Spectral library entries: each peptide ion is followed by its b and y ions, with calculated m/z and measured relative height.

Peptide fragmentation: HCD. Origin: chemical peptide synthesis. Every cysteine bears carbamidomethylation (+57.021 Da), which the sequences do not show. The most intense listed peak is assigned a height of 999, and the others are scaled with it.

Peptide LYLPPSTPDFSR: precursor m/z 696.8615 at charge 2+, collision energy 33
175.119 61 y1
277.155 382 b2
361.677 10 y6++
390.239 13 b3
409.219 132 y3
453.719 227 y8++
502.246 999 y9++
524.246 10 y4
621.299 168 y5
722.347 63 y6
809.379 151 y7
906.432 539 y8
1003.484 689 y9
1116.568 70 y10
1279.632 45 y11

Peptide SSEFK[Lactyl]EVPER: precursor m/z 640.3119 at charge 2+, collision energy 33
175.071 122 b2
175.119 269 y1
304.114 158 b3
304.162 122 y2
401.214 999 y3
415.224 79 y6++
451.182 40 b4
488.759 74 y7++
500.283 448 y4
629.325 897 y5
651.298 30 b5
780.341 20 b6
829.441 686 y6
879.409 13 b7
976.510 587 y7
1105.552 157 y8

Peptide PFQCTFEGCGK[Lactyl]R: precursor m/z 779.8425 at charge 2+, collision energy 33
175.119 578 y1
245.128 999 b2
373.187 802 b3
375.235 52 y2
432.257 247 y3
649.309 188 y5

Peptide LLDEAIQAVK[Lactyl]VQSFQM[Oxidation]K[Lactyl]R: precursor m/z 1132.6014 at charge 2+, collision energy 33
175.119 828 y1
227.175 440 b2
342.202 575 b3
375.235 331 y2
471.245 211 b4
522.270 207 y3
542.282 999 b5
650.329 214 y4
655.366 343 b6
741.393 178 y11++
797.397 136 y5
854.462 287 b8
884.429 486 y6
1012.488 777 y7
1111.556 579 y8
1311.673 572 y9
1410.741 434 y10
1481.778 460 y11
1609.837 219 y12

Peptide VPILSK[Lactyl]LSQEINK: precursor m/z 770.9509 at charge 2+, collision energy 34
147.113 529 y1
197.128 999 b2
261.156 520 y2
310.213 389 b3
374.240 175 y3
423.297 230 b4
503.282 231 y4
631.341 119 y5
710.445 106 b6
718.373 705 y6
721.417 97 y12++
831.457 350 y7
1031.573 213 y8
1118.605 983 y9
1231.689 839 y10
1344.773 267 y11

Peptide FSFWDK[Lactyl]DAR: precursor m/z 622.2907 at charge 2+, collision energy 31
175.119 261 y1
235.108 500 b2
246.156 617 y2
281.153 10 y4++
361.183 157 y3
382.176 29 b3
431.706 182 y6++
505.241 112 y7++
535.235 6 b8++
561.299 429 y4
568.255 20 b4
676.326 977 y5
683.282 1 b5
862.405 999 y6
883.398 9 b6
1009.474 553 y7
1096.506 380 y8

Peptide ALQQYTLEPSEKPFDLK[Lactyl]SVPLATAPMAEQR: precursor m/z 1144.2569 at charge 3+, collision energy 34
175.119 55 y1
185.128 35 b2
252.132 12 y4++
303.178 82 y2
313.187 84 b3
366.179 15 y6++
441.246 34 b4
503.257 21 y4
592.808 29 y11++
604.309 35 b5
634.298 15 y5
705.357 27 b6
731.350 237 y6
802.388 84 y7
818.441 15 b7
903.435 124 y8
947.483 27 b8
974.472 127 y9
1087.556 65 y10
1184.609 999 y11
1242.644 37 y22++
1283.678 81 y12
1370.710 115 y13
1570.826 31 y14
1683.910 24 y15

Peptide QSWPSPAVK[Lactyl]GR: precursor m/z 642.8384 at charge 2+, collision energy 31
175.119 397 y1
216.098 177 b2
232.140 153 y2
350.211 203 y6++
393.727 37 y7++
402.177 204 b3
432.257 43 y3
442.253 139 y8++
499.230 11 b4
527.272 65 b9++
531.325 60 y4
535.293 88 y9++
602.362 39 y5
683.315 2 b6
699.415 301 y6
786.447 212 y7
853.420 25 b8
883.500 999 y8
1053.536 7 b9
1069.579 81 y9
1156.611 36 y10

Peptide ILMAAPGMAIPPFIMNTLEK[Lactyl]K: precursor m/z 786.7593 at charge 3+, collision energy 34
147.113 136 y1
227.175 249 b2
347.229 321 y2
358.216 120 b3
500.290 191 b5
589.356 78 y4
646.850 111 y10++
654.364 82 b7
690.403 76 y5
695.376 999 y11++
785.405 107 b8
787.437 383 y13++
804.446 179 y6
856.442 154 b9
935.487 222 y7
1048.571 182 y8
1195.639 77 y9
1292.692 204 y10
1389.745 586 y11

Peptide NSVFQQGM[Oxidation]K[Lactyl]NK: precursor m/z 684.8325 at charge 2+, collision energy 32
147.113 378 y1
202.082 630 b2
261.156 133 y2
301.151 999 b3
448.219 177 b4
461.272 278 y3
534.761 256 y8++
576.278 71 b5
584.295 17 y9++
608.307 231 y4
665.329 600 y5
704.336 116 b6
761.358 24 b7
793.387 399 y6
921.446 290 y7
1068.514 611 y8
1167.583 104 y9

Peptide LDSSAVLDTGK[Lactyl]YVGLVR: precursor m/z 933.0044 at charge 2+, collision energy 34
175.119 262 y1
229.118 182 b2
274.187 48 y2
316.150 72 b3
387.271 44 y3
444.293 224 y4
474.219 165 b5
543.361 110 y5
573.288 74 b6
686.372 15 b7
706.425 180 y6
801.399 13 b8
906.541 74 y7
963.562 335 y8
1064.610 703 y9
1179.637 849 y10
1292.721 999 y11
1391.789 400 y12
1462.826 115 y13
1549.858 42 y14
1636.891 21 y15